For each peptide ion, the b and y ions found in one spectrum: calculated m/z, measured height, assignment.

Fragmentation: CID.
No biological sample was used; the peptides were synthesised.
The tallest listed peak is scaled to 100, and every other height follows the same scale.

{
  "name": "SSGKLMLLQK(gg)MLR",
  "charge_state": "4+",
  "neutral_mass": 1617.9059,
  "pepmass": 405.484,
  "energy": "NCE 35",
  "ions": {"175.119": [11, "y1"],"288.203": [12, "y2"],"301.513": [2, "y6^3"],"302.660": [3, "b6^2"],"331.194": [8, "y4^2"],"339.208": [3, "y7^3"],"359.202": [2, "b7^2"],"360.188": [3, "b4"],"382.888": [4, "y8^3"],"395.224": [9, "y5^2"],"415.744": [1, "b8^2"],"419.243": [11, "y3"],"420.582": [4, "y9^3"],"444.577": [5, "b11^3"],"451.766": [14, "y6^2"],"463.281": [3, "y10^3"],"473.272": [4, "b5"],"479.773": [3, "b9^2"],"482.272": [100, "b12^3"],"508.308": [18, "y7^2"],"511.299": [41, "y12^3"],"573.828": [3, "y8^2"],"600.842": [13, "b10^2"],"604.312": [4, "b6"],"630.370": [4, "y9^2"],"661.381": [5, "y4"],"666.362": [1, "b11^2"],"717.396": [4, "b7"],"789.440": [2, "y5"]}
}

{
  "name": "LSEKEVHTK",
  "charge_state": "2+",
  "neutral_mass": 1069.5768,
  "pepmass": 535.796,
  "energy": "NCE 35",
  "ions": {"201.123": [11, "b2"],"248.160": [33, "y2"],"371.216": [22, "y6^2"],"385.219": [33, "y3"],"412.219": [89, "b7^2"],"435.738": [56, "y7^2"],"458.261": [44, "b4"],"462.743": [33, "b8^2"],"479.254": [89, "y8^2"],"484.288": [100, "y4"],"587.304": [56, "b5"],"613.330": [44, "y5"],"686.372": [33, "b6"],"741.425": [56, "y6"],"823.431": [89, "b7"],"870.468": [22, "y7"],"924.479": [44, "b8"]}
}

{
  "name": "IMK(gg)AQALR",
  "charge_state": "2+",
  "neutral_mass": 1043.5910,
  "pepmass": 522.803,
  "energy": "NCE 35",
  "ions": {"175.119": [24, "y1"],"244.153": [4, "y4^2"],"245.132": [11, "b2"],"279.657": [2, "b4^2"],"288.203": [26, "y2"],"343.686": [7, "b5^2"],"359.240": [25, "y3"],"400.741": [93, "y6^2"],"435.747": [3, "b7^2"],"466.261": [100, "y7^2"],"487.270": [82, "b3"],"558.307": [99, "b4"],"686.365": [15, "b5"],"757.403": [9, "b6"],"800.474": [81, "y6"],"870.487": [18, "b7"],"931.514": [8, "y7"]}
}

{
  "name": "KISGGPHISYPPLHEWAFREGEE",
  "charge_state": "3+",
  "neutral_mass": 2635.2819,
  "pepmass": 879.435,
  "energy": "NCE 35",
  "ions": {"339.190": [1, "b7^2"],"439.248": [2, "b9^2"],"443.261": [3, "b5"],"463.167": [2, "y4"],"512.230": [5, "y8^2"],"520.780": [3, "b10^2"],"569.306": [4, "b11^2"],"617.833": [5, "b12^2"],"619.268": [13, "y5"],"645.281": [15, "y10^2"],"674.375": [2, "b13^2"],"677.373": [7, "b7"],"701.823": [3, "y11^2"],"742.904": [17, "b14^2"],"750.349": [13, "y12^2"],"766.337": [17, "y6"],"790.457": [15, "b8"],"798.876": [100, "y13^2"],"807.425": [39, "b15^2"],"837.374": [50, "y7"],"900.465": [13, "b16^2"],"923.923": [17, "y15^2"],"935.984": [7, "b17^2"],"980.465": [6, "y16^2"],"1009.518": [7, "b18^2"],"1023.453": [37, "y8"],"1040.552": [25, "b10"],"1048.995": [3, "y17^2"],"1087.568": [11, "b19^2"],"1097.521": [10, "y18^2"],"1126.032": [5, "y19^2"],"1137.605": [5, "b11"],"1152.090": [3, "b20^2"],"1152.496": [27, "y9"],"1154.543": [8, "y20^2"],"1180.600": [8, "b21^2"],"1198.059": [21, "y21^2"],"1245.122": [7, "b22^2"],"1254.601": [20, "y22^2"],"1289.555": [9, "y10"],"1347.742": [10, "b13"],"1402.639": [2, "y11"],"1499.691": [5, "y12"],"1596.744": [6, "y13"]}
}

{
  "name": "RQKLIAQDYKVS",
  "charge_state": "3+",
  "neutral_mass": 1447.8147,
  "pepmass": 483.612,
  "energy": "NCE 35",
  "ions": {"205.118": [9, "y2"],"263.677": [5, "b4^2"],"285.167": [11, "b2"],"306.155": [32, "y5^2"],"320.219": [14, "b5^2"],"333.213": [7, "y3"],"355.737": [5, "b6^2"],"370.185": [5, "y6^2"],"405.703": [9, "y7^2"],"413.262": [30, "b3"],"419.767": [14, "b7^2"],"462.245": [43, "y8^2"],"477.280": [100, "b8^2"],"496.277": [18, "y4"],"518.787": [7, "y9^2"],"526.346": [16, "b4"],"558.812": [30, "b9^2"],"582.835": [14, "y10^2"],"611.304": [18, "y5"],"622.859": [82, "b10^2"],"639.430": [18, "b5"],"646.864": [2, "y11^2"],"672.393": [32, "b11^2"],"710.467": [9, "b6"],"739.362": [11, "y6"],"810.399": [14, "y7"],"838.526": [2, "b7"],"953.553": [5, "b8"]}
}

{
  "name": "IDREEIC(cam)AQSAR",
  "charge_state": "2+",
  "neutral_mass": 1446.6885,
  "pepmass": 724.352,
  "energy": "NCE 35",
  "ions": {"333.188": [2, "y3"],"385.219": [4, "b3"],"461.247": [2, "y4"],"514.262": [3, "b4"],"532.284": [5, "y5"],"601.777": [11, "b10^2"],"610.296": [100, "y10^2"],"637.296": [2, "b11^2"],"643.305": [11, "b5"],"667.810": [5, "y11^2"],"692.314": [19, "y6"],"756.389": [5, "b6"],"805.398": [17, "y7"],"916.419": [4, "b7"],"934.441": [11, "y8"],"987.456": [5, "b8"],"1063.484": [12, "y9"],"1115.515": [5, "b9"],"1202.547": [3, "b10"],"1273.584": [9, "b11"]}
}

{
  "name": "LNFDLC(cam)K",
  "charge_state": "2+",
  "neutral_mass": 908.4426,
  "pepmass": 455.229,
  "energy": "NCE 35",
  "ions": {"147.113": [4, "y1"],"228.134": [35, "b2"],"307.143": [6, "y2"],"341.665": [6, "y5^2"],"375.203": [7, "b3"],"398.687": [10, "y6^2"],"420.228": [12, "y3"],"490.230": [4, "b4"],"535.254": [18, "y4"],"603.314": [2, "b5"],"682.323": [100, "y5"],"763.344": [3, "b6"],"796.366": [16, "y6"]}
}

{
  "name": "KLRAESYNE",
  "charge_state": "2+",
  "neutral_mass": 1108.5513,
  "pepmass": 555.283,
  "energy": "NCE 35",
  "ions": {"262.103": [19, "y2"],"343.203": [1, "b6^2"],"398.287": [7, "b3"],"425.167": [16, "y3"],"469.325": [3, "b4"],"481.756": [100, "b8^2"],"491.235": [23, "y8^2"],"512.199": [7, "y4"],"598.367": [25, "b5"],"685.399": [7, "b6"],"712.278": [2, "y6"],"848.462": [37, "b7"],"868.380": [8, "y7"],"962.505": [8, "b8"],"981.464": [14, "y8"]}
}

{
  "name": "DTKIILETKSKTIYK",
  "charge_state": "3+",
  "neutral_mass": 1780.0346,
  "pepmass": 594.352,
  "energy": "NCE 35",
  "ions": {"310.176": [5, "y2"],"345.177": [2, "b3"],"370.221": [5, "y6^2"],"423.260": [3, "y3"],"434.269": [5, "y7^2"],"457.763": [2, "b8^2"],"458.261": [8, "b4"],"484.792": [48, "y8^2"],"521.811": [3, "b9^2"],"524.308": [8, "y4"],"549.314": [3, "y9^2"],"565.327": [6, "b10^2"],"571.345": [11, "b5"],"605.856": [12, "y10^2"],"629.374": [3, "b11^2"],"652.403": [3, "y5"],"662.398": [50, "y11^2"],"679.898": [5, "b12^2"],"684.429": [8, "b6"],"718.940": [100, "y12^2"],"736.440": [8, "b13^2"],"739.435": [25, "y6"],"782.987": [39, "y13^2"],"813.472": [14, "b7"],"817.972": [27, "b14^2"],"833.511": [5, "y14^2"],"867.530": [3, "y7"],"914.519": [3, "b8"],"968.578": [3, "y8"],"1042.614": [3, "b9"]}
}

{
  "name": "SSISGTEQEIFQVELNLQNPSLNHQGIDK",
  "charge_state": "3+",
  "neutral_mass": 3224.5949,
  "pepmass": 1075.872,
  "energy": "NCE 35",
  "ions": {"375.224": [4, "y3"],"432.245": [3, "y4"],"506.265": [1, "y9^2"],"533.257": [1, "b6"],"554.791": [10, "y10^2"],"560.304": [2, "y5"],"611.812": [12, "y11^2"],"662.299": [3, "b7"],"675.842": [2, "y12^2"],"697.363": [3, "y6"],"732.384": [8, "y13^2"],"789.405": [18, "y14^2"],"790.358": [5, "b8"],"811.406": [5, "y7"],"845.947": [17, "y15^2"],"910.469": [44, "y16^2"],"919.400": [7, "b9"],"924.490": [1, "y8"],"960.003": [24, "y17^2"],"1011.522": [10, "y9"],"1024.032": [16, "y18^2"],"1032.484": [7, "b10"],"1097.566": [68, "y19^2"],"1108.575": [14, "y10"],"1179.553": [3, "b11"],"1218.630": [51, "y21^2"],"1222.617": [9, "y11"],"1282.659": [59, "y22^2"],"1307.611": [5, "b12"],"1333.656": [2, "b24^2"],"1350.676": [3, "y12"],"1397.704": [41, "y24^2"],"1406.680": [8, "b13"],"1426.215": [100, "y25^2"],"1463.760": [2, "y13"],"1526.273": [2, "y27^2"],"1535.722": [3, "b14"],"1540.252": [3, "b28^2"],"1648.807": [4, "b15"]}
}

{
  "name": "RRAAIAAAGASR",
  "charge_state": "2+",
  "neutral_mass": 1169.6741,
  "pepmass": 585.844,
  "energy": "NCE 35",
  "ions": {"175.119": [2, "y1"],"313.210": [1, "b2"],"419.754": [1, "b9^2"],"455.284": [2, "b4"],"461.247": [2, "y5"],"498.789": [8, "b11^2"],"507.794": [100, "y11^2"],"532.284": [1, "y6"],"568.368": [31, "b5"],"603.321": [2, "y7"],"787.442": [3, "y9"],"858.479": [13, "y10"],"996.570": [2, "b11"],"1014.580": [8, "y11"]}
}

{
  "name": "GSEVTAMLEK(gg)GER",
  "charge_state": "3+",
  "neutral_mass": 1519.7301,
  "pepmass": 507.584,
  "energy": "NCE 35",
  "ions": {"145.061": [2, "b2"],"175.119": [6, "y1"],"274.103": [10, "b3"],"302.164": [12, "y4^2"],"304.162": [4, "y2"],"361.183": [19, "y3"],"366.685": [12, "y5^2"],"373.172": [13, "b4"],"423.227": [32, "y6^2"],"474.219": [7, "b5"],"488.748": [51, "y7^2"],"524.266": [26, "y8^2"],"545.257": [3, "b6"],"574.790": [80, "y9^2"],"580.784": [7, "b10^2"],"603.321": [9, "y4"],"624.324": [93, "y10^2"],"673.816": [2, "b12^2"],"676.297": [4, "b7"],"688.846": [100, "y11^2"],"732.363": [8, "y5"],"789.381": [3, "b8"],"845.448": [4, "y6"],"918.424": [1, "b9"],"976.488": [1, "y7"],"1047.525": [1, "y8"]}
}

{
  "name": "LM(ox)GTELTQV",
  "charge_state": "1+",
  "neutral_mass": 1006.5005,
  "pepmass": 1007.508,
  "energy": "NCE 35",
  "ions": {"347.193": [2, "y3"],"419.196": [2, "b4"],"460.277": [2, "y4"],"548.238": [19, "b5"],"589.319": [5, "y5"],"661.323": [28, "b6"],"690.367": [4, "y6"],"747.388": [14, "y7"],"762.370": [21, "b7"],"890.429": [100, "b8"],"894.424": [3, "y8"]}
}